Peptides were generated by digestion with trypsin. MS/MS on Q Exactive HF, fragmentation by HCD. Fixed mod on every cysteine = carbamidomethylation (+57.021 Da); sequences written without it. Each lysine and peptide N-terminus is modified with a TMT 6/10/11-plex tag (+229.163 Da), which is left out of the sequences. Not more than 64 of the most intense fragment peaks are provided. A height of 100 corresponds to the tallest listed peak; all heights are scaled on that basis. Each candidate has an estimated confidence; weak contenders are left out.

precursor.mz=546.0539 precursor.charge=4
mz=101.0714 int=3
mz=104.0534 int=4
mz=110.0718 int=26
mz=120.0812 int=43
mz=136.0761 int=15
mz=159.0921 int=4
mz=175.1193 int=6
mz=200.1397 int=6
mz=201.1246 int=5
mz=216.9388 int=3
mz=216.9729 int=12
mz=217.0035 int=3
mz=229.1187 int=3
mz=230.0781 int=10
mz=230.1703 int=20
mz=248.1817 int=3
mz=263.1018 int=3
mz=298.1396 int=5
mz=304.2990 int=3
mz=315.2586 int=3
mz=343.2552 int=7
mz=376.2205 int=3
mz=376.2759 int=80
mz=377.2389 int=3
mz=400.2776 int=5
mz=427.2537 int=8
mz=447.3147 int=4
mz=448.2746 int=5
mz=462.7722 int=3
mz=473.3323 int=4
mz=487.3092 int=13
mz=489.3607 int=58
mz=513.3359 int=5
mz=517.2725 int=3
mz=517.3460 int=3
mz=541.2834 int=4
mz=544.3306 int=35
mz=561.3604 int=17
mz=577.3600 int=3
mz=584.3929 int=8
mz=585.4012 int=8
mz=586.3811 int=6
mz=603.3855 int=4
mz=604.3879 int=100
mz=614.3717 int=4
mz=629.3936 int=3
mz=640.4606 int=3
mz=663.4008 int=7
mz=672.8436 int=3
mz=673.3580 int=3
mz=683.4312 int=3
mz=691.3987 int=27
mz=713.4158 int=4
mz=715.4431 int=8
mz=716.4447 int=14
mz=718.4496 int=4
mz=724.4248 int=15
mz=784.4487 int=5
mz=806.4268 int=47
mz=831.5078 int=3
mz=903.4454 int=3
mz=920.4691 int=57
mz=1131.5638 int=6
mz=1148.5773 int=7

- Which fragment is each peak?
  imm Q = 101.0714, imm H = 110.0718, imm F = 120.0812, imm Y = 136.0761, whole tag = 230.1703, y1 = 376.2759, b2 = 448.2746, y2 = 513.3359, b3 = 561.3604, y10^2 = 672.8436, y4 = 713.4158, b4 = 724.4248, y5 = 784.4487

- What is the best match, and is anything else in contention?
  1. AFLYLGQNNFAEAHK - 98%
Further peaks fit a co-eluting peptide: IGSGFDNIDIK [z=3] - b2 = 400.2776, b3 = 487.3092, y2 = 489.3607, b4 = 544.3306, y3 = 604.3879, b5 = 691.3987, b6 = 806.4268, b7 = 920.4691, b9 = 1148.5773